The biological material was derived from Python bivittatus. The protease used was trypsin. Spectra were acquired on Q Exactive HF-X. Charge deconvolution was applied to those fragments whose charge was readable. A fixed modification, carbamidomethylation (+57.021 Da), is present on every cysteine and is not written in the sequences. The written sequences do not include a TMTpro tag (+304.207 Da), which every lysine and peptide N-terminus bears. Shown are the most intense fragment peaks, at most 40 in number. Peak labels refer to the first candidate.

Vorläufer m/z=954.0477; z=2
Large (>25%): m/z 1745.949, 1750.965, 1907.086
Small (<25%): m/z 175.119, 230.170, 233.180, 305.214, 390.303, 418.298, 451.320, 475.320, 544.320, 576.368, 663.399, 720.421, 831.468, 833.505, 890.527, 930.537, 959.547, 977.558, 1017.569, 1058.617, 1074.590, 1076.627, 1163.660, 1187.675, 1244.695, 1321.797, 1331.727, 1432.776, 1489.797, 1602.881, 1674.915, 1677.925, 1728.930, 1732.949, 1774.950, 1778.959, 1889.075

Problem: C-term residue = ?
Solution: R, that is, arginine.

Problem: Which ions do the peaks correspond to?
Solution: 175.119 -> y1 | 544.320 -> y5 | 831.468 -> y8 | 930.537 -> y9 | 1017.569 -> y10 | 1074.590 -> y11 | 1187.675 -> y12 | 1244.695 -> y13 | 1331.727 -> y14 | 1432.776 -> y15 | 1489.797 -> y16 | 418.298 -> b1 | 475.320 -> b2 | 576.368 -> b3 | 663.399 -> b4 | 720.421 -> b5 | 833.505 -> b6 | 890.527 -> b7 | 977.558 -> b8 | 1076.627 -> b9 | 1163.660 -> b10 | 959.547 -> b8-18 | 1058.617 -> b9-18 | 390.303 -> a1 | 1907.086 -> precursor | 305.214 -> tag ion

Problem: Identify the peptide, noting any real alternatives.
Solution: LGTSGLGSVSSIQAAVR - 99%

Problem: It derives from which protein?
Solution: E3 ubiquitin-protein ligase HUWE1 (HUWE1, A0A9F5J1J0), residues 3828 to 3844.

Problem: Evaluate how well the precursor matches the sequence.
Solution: By calculation the m/z is 954.0477, which means an error of 0.0 ppm.